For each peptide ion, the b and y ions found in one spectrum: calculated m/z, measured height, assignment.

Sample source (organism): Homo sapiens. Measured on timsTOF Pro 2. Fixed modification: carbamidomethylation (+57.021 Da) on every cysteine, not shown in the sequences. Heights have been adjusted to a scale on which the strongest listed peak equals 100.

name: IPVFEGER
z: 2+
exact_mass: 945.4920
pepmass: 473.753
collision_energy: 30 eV
361.183 / 31 <y3>
490.226 / 20 <y4>
637.294 / 100 <y5>
736.362 / 49 <y6>
833.415 / 60 <y7>

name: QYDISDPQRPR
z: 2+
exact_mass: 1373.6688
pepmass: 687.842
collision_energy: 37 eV
407.156 / 27 <b3>
520.240 / 100 <b4>
653.384 / 59 <y5>
722.299 / 39 <b6>
855.443 / 58 <y7>
968.527 / 51 <y8>
1103.512 / 48 <b9>
1200.564 / 32 <b10>

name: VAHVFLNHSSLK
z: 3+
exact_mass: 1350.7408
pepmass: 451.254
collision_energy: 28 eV
260.197 / 42 <y2>
286.164 / 52 <y5 2+>
308.172 / 40 <b3>
399.727 / 38 <y7 2+>
407.240 / 29 <b4>
434.261 / 100 <y4>
473.261 / 39 <y8 2+>
522.795 / 43 <y9 2+>
554.309 / 45 <b5>
571.320 / 43 <y5>
591.325 / 46 <y10 2+>
603.325 / 64 <b11 2+>
626.844 / 25 <y11 2+>
667.393 / 21 <b6>
685.363 / 25 <y6>
781.436 / 37 <b7>
798.447 / 21 <y7>
945.515 / 85 <y8>
1044.584 / 43 <y9>

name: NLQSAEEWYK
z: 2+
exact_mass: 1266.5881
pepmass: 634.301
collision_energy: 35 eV
310.176 / 72 <y2>
356.193 / 100 <b3>
443.225 / 48 <b4>
496.255 / 40 <y3>
625.298 / 66 <y4>
754.341 / 78 <y5>
825.378 / 31 <y6>
912.410 / 94 <y7>
1040.468 / 75 <y8>

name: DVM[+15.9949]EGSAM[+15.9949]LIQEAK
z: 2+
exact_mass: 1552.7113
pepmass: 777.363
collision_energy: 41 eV
215.103 / 22 <b2>
362.138 / 100 <b3>
475.251 / 32 <y4>
491.181 / 7 <b4>
588.335 / 57 <y5>
706.271 / 27 <b7>
848.455 / 35 <y7>
853.307 / 45 <b8>
919.492 / 31 <y8>
1006.524 / 26 <y9>
1063.545 / 51 <y10>
1192.588 / 21 <y11>
1339.623 / 38 <y12>

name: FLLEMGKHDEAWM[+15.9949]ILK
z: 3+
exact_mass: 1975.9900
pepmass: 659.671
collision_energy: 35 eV
261.160 / 39 <b2>
503.286 / 34 <b4>
579.784 / 68 <y9 2+>
672.342 / 59 <y11 2+>
706.396 / 36 <y5>
737.863 / 27 <y12 2+>
777.433 / 54 <y6>
802.384 / 54 <y13 2+>
802.865 / 78 <b13 2+>
819.443 / 42 <b7>
858.926 / 77 <y14 2+>
859.407 / 52 <b14 2+>
906.475 / 51 <y7>
915.468 / 100 <y15 2+>
915.950 / 38 <b15 2+>
1021.502 / 61 <y8>
1158.561 / 34 <y9>

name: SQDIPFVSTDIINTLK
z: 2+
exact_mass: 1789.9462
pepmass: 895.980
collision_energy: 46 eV
331.125 / 100 <b3>
361.245 / 30 <y3>
444.209 / 54 <b4>
475.287 / 50 <y4>
541.262 / 42 <b5>
588.372 / 13 <y5>
787.398 / 15 <b7>
816.483 / 30 <y7>
874.430 / 38 <b8>
917.530 / 47 <y8>
1004.562 / 41 <y9>
1090.505 / 36 <b10>
1103.631 / 49 <y10>
1250.699 / 44 <y11>
1316.673 / 27 <b12>
1347.752 / 76 <y12>
1460.836 / 15 <y13>
1575.863 / 6 <y14>

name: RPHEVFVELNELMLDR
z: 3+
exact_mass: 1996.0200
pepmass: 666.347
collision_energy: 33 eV
383.703 / 82 <b6 2+>
391.220 / 65 <b3>
403.230 / 50 <y3>
433.238 / 52 <b7 2+>
497.759 / 53 <b8 2+>
520.263 / 46 <b4>
534.270 / 48 <y4>
554.301 / 77 <b9 2+>
611.322 / 88 <b10 2+>
619.331 / 100 <b5>
647.354 / 32 <y5>
675.844 / 42 <b11 2+>
732.386 / 19 <b12 2+>
739.390 / 31 <y12 2+>
766.399 / 69 <b6>
776.397 / 71 <y6>
854.448 / 34 <b14 2+>
865.468 / 66 <b7>
872.440 / 40 <y14 2+>
890.440 / 63 <y7>
994.510 / 34 <b8>
1003.524 / 27 <y8>
1107.595 / 61 <b9>
1132.567 / 27 <y9>
1221.637 / 48 <b10>
1231.635 / 14 <y10>
1378.703 / 20 <y11>